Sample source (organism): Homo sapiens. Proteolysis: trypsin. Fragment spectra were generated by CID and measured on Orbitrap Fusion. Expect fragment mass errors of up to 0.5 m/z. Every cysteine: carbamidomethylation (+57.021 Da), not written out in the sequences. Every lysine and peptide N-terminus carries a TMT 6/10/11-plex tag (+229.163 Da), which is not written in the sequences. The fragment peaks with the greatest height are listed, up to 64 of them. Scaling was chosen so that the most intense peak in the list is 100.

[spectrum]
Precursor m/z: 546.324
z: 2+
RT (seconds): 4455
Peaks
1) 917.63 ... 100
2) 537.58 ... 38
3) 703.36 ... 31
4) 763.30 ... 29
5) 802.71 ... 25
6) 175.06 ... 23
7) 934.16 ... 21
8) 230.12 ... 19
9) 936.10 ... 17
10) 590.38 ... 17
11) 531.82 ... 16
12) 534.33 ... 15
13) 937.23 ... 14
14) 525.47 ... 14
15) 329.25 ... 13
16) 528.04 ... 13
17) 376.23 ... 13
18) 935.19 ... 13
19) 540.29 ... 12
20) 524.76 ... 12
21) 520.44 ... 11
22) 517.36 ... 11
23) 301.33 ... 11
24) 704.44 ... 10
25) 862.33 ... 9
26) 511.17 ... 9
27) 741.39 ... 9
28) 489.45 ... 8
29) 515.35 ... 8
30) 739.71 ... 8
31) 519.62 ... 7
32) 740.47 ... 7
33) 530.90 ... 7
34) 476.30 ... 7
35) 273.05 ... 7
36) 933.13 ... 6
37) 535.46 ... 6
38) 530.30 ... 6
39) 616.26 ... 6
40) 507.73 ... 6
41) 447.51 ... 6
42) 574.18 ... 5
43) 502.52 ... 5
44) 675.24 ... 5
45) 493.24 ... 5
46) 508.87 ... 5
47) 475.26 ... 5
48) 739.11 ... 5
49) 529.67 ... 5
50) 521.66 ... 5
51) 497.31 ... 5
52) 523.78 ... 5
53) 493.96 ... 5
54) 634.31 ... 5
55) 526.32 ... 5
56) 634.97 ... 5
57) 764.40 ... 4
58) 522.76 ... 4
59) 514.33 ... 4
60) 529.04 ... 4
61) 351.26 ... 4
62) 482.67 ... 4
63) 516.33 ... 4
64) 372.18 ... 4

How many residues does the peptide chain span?
Residues: 7.

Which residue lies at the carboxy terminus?
R = arginine.

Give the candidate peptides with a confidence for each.
VFNIVDR (99%)

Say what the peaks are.
- y_1, 175.06
- y_5, 616.26
- y_6, 763.30
- b_1, 329.25
- b_2, 476.30
- b_3, 590.38
- b_4, 703.36
- b_5, 802.71
- b_6, 917.63
- y_2-NH3, 273.05
- y_3-NH3, 372.18
- a_1, 301.33
- prec-H2O²⁺, 537.58
- b_4+i, 704.44
- y_6+i, 764.40

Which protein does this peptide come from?
E3 ubiquitin-protein ligase listerin (LTN1, O94822), residues 1590 to 1596.

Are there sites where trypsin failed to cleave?
No, none.